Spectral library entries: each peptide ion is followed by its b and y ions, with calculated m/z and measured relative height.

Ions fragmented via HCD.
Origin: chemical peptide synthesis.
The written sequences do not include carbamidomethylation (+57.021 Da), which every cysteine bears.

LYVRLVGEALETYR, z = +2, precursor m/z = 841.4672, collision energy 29
175.119 (999) = y1, 277.155 (474) = b2, 439.230 (897) = y3, 532.324 (346) = b4,
681.357 (320) = y5, 703.394 (205) = y12^2, 744.477 (166) = b6, 752.394 (794) = y6,
930.541 (461) = b8, 938.458 (833) = y8, 1001.578 (269) = b9, 1037.526 (730) = y9,
1114.662 (230) = b10, 1150.610 (704) = y10, 1243.704 (986) = b11, 1344.752 (307) = b12,
1507.816 (384) = b13

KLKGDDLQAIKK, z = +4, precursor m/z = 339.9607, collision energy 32
147.113 (538) = y1, 230.168 (77) = y4^2, 242.186 (461) = b2, 275.208 (999) = y2,
329.182 (269) = b6^2, 370.281 (38) = b3, 385.724 (269) = b7^2, 388.292 (307) = y3,
408.253 (38) = y7^2, 459.329 (461) = y4, 542.330 (77) = b5, 587.388 (115) = y5,
657.357 (231) = b6, 770.441 (115) = b7

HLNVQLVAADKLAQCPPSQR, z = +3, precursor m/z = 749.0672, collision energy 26
175.119 (101) = y1, 251.150 (622) = b2, 353.206 (29) = b6^2, 365.193 (43) = b3,
402.740 (72) = b7^2, 436.706 (29) = y7^2, 464.262 (145) = b4, 487.262 (43) = y4,
584.315 (594) = y5, 592.320 (87) = b5, 592.814 (145) = y10^2, 651.880 (203) = b12^2,
685.846 (43) = y12^2, 687.399 (130) = b13^2, 705.404 (203) = b6, 721.364 (145) = y13^2,
744.346 (348) = y6, 751.428 (87) = b14^2, 770.899 (145) = y14^2, 804.473 (304) = b7,
827.441 (159) = y15^2, 831.443 (159) = b15^2, 872.404 (333) = y7, 875.510 (145) = b8,
891.470 (188) = y16^2, 941.004 (188) = y17^2, 943.441 (449) = y8, 946.547 (58) = b9,
972.012 (29) = b18^2, 998.026 (999) = y18^2, 1054.568 (275) = y19^2, 1056.526 (232) = y9,
1061.574 (145) = b10, 1189.669 (43) = b11

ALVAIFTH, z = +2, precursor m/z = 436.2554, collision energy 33
156.077 (999) = y1, 185.128 (919) = b2, 257.124 (799) = y2, 259.142 (30) = y4^2,
284.197 (310) = b3, 344.195 (30) = y6^2, 355.234 (40) = b4, 404.193 (519) = y3,
517.277 (310) = y4, 588.314 (609) = y5, 687.382 (320) = y6

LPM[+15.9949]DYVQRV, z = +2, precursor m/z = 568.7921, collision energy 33
211.144 (40) = b2, 274.187 (40) = y2, 402.246 (100) = y3, 463.724 (20) = y7^2,
473.206 (10) = b4, 501.314 (130) = y4, 512.250 (999) = y8^2, 664.378 (190) = y5,
779.405 (340) = y6, 926.440 (200) = y7, 1023.493 (40) = y8

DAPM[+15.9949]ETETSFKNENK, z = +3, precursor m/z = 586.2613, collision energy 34
147.113 (666) = y1, 187.071 (761) = b2, 261.156 (999) = y2, 284.124 (95) = b3,
316.672 (143) = y5^2, 390.198 (381) = y3, 433.722 (238) = y7^2, 484.246 (523) = y8^2,
504.241 (809) = y4, 548.767 (95) = y9^2, 599.291 (381) = y10^2, 632.336 (523) = y5,
663.812 (571) = y11^2, 737.330 (523) = y12^2, 779.405 (285) = y6, 785.856 (619) = y13^2,
866.437 (285) = y7, 967.484 (238) = y8, 1096.527 (95) = y9, 1197.575 (143) = y10

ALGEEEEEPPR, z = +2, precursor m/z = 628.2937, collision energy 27
175.119 (60) = y1, 185.128 (460) = b2, 242.150 (160) = b3, 272.172 (60) = y2,
369.224 (969) = y3, 371.193 (130) = b4, 443.201 (40) = y7^2, 498.267 (240) = y4,
500.235 (70) = b5, 507.722 (20) = y8^2, 536.233 (70) = y9^2, 592.775 (160) = y10^2,
627.310 (310) = y5, 629.278 (50) = b6, 756.352 (390) = y6, 758.320 (50) = b7,
885.395 (470) = y7, 887.363 (90) = b8, 1014.437 (100) = y8, 1071.459 (999) = y9